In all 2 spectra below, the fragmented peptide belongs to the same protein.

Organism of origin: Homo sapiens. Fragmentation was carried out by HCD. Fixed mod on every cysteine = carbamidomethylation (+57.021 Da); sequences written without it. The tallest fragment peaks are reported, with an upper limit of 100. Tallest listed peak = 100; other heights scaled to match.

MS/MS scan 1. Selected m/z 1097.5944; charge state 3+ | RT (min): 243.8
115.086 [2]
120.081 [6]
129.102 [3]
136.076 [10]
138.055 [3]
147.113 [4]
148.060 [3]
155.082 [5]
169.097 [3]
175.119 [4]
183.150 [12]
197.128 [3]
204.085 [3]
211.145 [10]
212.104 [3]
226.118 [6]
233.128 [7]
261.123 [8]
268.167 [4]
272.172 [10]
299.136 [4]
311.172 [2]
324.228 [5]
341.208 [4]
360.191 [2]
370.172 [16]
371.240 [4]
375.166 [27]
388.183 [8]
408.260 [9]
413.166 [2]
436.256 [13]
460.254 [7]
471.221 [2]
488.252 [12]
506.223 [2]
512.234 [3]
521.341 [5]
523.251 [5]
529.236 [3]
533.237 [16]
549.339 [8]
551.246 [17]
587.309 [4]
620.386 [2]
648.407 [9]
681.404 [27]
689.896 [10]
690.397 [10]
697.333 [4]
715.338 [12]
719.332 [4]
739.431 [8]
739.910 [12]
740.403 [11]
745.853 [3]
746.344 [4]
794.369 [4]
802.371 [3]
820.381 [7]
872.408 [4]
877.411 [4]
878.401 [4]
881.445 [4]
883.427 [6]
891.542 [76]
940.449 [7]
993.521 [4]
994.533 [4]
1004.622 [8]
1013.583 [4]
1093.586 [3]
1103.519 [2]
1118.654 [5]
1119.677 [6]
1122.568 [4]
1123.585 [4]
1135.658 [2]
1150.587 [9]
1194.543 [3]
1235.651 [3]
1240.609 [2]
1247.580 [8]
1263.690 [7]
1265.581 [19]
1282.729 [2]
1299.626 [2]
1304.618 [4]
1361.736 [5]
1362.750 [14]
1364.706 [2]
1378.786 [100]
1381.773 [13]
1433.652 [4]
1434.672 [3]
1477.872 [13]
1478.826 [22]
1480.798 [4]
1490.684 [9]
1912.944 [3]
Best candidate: SATGAYPATGPYGAPAGPLIVPYNLPLPGGVVPR - 0.99
Peak annotations: 175.119: y1, 272.172: y2, 371.240: y3, 681.404: y7, 341.208: y7²⁺, 891.542: y9, 1004.622: y10, 1118.654: y11, 1378.786: y13, 689.896: y13²⁺, 1477.872: y14, 739.431: y14²⁺, 1013.583: y20²⁺, 388.183: b5, 551.246: b6, 719.332: b8, 820.381: b9, 877.411: b10, 1194.543: b13, 1265.581: b14, 1433.652: b16, 1490.684: b17, 1478.826: y30-H2O²⁺, 299.136: b4-H2O, 370.172: b5-H2O, 533.237: b6-H2O, 802.371: b9-H2O, 1247.580: b14-H2O, 360.191: a5, 523.251: a6, 155.082: GP internal, 169.097: PA internal, 183.150: PL-CO internal, 197.128: VP internal, 211.145: PL internal, 212.104: PGG internal, 226.118: GAP internal, 233.128: YP-CO internal, 261.123: YP internal, 268.167: GPL internal, 311.172: PGGV internal, 324.228: PLI internal, 375.166: PYN internal, 436.256: PAGPL internal, 488.252: PYNL internal, 549.339: PAGPLI internal, 136.076: Imm-Y, 690.397: y13²⁺+i

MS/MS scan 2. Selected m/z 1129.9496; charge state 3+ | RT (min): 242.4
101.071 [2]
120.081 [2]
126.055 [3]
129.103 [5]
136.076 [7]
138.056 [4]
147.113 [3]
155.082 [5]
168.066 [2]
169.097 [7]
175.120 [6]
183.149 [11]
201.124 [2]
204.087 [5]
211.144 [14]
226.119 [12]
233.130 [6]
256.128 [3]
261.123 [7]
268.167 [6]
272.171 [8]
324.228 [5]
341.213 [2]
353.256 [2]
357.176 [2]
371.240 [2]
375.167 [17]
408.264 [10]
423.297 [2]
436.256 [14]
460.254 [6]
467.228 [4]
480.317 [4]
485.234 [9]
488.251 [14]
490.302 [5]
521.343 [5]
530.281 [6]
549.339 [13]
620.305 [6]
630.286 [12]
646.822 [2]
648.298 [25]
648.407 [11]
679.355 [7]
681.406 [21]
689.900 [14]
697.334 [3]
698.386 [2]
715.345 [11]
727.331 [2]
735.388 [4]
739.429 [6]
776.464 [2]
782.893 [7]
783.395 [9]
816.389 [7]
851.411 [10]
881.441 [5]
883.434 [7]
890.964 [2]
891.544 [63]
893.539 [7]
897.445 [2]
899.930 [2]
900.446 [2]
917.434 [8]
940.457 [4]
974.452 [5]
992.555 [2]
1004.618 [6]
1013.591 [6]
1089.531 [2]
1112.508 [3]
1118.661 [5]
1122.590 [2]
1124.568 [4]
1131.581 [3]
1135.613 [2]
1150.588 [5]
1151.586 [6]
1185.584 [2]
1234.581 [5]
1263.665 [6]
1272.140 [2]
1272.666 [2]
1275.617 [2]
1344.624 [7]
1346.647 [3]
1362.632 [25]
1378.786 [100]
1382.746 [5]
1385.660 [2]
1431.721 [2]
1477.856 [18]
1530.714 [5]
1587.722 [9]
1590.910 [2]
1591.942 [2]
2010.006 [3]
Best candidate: PSATGAYPATGPYGAPAGPLIVPYNLPLPGGVVPR - 0.99
Peak annotations: 175.120: y1, 272.171: y2, 371.240: y3, 681.406: y7, 891.544: y9, 1004.618: y10, 1118.661: y11, 1378.786: y13, 689.900: y13²⁺, 1477.856: y14, 739.429: y14²⁺, 1590.910: y15, 1013.591: y20²⁺, 256.128: b3, 357.176: b4, 485.234: b6, 648.298: b7, 816.389: b9, 917.434: b10, 974.452: b11, 1234.581: b13, 1362.632: b15, 1530.714: b17, 1587.722: b18, 2010.006: b22, 467.228: b6-H2O, 630.286: b7-H2O, 727.331: b8-H2O, 1344.624: b15-H2O, 620.305: a7, 155.082: GP internal, 169.097: PA internal, 183.149: PL-CO internal, 211.144: PL internal, 226.119: GAP internal, 233.130: YP-CO internal, 261.123: YP internal, 268.167: GPL internal, 324.228: PLI internal, 375.167: PYN internal, 423.297: PLIV internal, 436.256: PAGPL internal, 488.251: PYNL internal, 549.339: PAGPLI internal, 698.386: PYNLPL internal, 136.076: Imm-Y

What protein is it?
Galectin-3 (LGALS3, P17931).

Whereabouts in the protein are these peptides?
PSATGAYPATGPYGAPAGPLIVPYNLPLPGGVVPR (95-129), SATGAYPATGPYGAPAGPLIVPYNLPLPGGVVPR (96-129).

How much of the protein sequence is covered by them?
35 of 250 residues covered (14%).